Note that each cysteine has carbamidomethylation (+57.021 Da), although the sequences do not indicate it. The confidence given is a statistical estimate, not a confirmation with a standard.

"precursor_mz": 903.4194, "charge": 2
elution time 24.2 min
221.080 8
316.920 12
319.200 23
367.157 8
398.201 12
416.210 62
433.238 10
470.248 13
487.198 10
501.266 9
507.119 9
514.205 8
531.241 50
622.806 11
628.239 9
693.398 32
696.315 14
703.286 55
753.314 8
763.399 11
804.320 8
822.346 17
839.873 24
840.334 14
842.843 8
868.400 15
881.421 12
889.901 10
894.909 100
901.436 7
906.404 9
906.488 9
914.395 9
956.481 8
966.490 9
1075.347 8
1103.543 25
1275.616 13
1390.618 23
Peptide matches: {"KTAN(deam)DGDHGSEFLNTAK": "98%"}
PTMs: deamidation on N4; Chemical formula: C75H116N22O30; Theoretical neutral mass: 1804.8228 Da; Precursor error: +0.8 ppm; Backbone bonds with an ion: 8 of 16; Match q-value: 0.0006; Measured neutral mass: 1804.824 Da
Fragment assignments: 319.200 [y3], 398.201 [b4-H2O], 416.210 [b4], 433.238 [y4], 514.205 [b5-NH3], 531.241 [b5], 693.398 [y6], 703.286 [b7], 753.314 [y14^2+], 822.346 [b8-H2O], 840.334 [b8], 894.909 [parent-NH3^2+], 966.490 [y9], 1103.543 [y10], 1275.616 [y12], 1390.618 [y13]

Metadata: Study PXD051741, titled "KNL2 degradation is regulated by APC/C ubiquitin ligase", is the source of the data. Sample species: Arabidopsis thaliana. Recorded for this sample: extract: IgG bead affinity purification, in-gel tryptic digest. The digestion used trypsin. For these measurements the instrument was maXis.